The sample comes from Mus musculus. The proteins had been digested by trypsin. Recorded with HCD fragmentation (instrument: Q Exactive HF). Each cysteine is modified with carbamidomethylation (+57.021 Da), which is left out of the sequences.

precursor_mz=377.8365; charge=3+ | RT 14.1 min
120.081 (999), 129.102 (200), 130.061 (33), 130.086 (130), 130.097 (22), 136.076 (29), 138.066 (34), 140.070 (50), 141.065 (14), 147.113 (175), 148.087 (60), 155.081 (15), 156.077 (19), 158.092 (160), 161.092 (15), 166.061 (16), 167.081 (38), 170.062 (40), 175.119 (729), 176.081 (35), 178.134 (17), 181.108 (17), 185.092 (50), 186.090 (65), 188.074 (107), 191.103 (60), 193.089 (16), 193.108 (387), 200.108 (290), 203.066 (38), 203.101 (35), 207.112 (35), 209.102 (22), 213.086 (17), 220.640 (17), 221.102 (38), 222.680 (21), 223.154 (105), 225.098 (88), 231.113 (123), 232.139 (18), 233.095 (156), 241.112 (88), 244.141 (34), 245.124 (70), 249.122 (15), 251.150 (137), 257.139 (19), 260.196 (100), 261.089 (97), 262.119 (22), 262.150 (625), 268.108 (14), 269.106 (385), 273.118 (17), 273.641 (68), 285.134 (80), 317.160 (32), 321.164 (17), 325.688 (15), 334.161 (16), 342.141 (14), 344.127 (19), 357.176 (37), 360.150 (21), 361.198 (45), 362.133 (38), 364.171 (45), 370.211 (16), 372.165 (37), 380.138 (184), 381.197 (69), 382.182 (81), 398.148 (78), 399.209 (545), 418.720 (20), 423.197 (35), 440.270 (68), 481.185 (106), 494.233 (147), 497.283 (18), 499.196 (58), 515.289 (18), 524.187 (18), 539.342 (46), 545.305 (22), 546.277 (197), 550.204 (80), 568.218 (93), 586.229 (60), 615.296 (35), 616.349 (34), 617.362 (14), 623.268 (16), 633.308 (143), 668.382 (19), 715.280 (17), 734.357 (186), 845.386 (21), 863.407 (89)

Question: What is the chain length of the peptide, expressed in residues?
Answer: It contains 9 residues.

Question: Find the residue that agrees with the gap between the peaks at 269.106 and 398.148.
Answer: A difference of 129.042 is observed; it matches glutamate (E), residue mass 129.043.

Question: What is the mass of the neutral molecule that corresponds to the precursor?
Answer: The neutral mass is 1130.488 Da, from (m/z − 1.00728) × 3.

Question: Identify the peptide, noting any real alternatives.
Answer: HMETSFHSR
How sure: confident, 99%

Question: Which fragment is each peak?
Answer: 120.081 imm F; 158.092 y_1-NH3+; 175.119 y_1+; 191.103 y_3-H2O++; 200.108 y_3++; 225.098 int(HS); 233.095 int(ME-CO); 241.112 a_2+; 244.141 y_2-H2O+; 245.124 y_2-NH3+; 257.139 int(FH-CO); 261.089 int(ME); 262.150 y_2+; 269.106 b_2+; 273.641 y_4++; 285.134 int(FH); 317.160 y_5++; 372.165 parent-NH3+++; 380.138 b_3-H2O+; 381.197 y_3-H2O+; 382.182 y_3-NH3+; 398.148 b_3+; 399.209 y_3+; 423.197 y_7-H2O++; 481.185 b_4-H2O+; 499.196 b_4+; 546.277 y_4+; 568.218 b_5-H2O+; 586.229 b_5+; 615.296 y_5-H2O+; 633.308 y_5+; 715.280 b_6-H2O+; 734.357 y_6+; 845.386 y_7-H2O+

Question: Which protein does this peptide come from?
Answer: UDP-glucose:glycoprotein glucosyltransferase 1 (Uggt2, E9Q4X2), residues 753 to 761.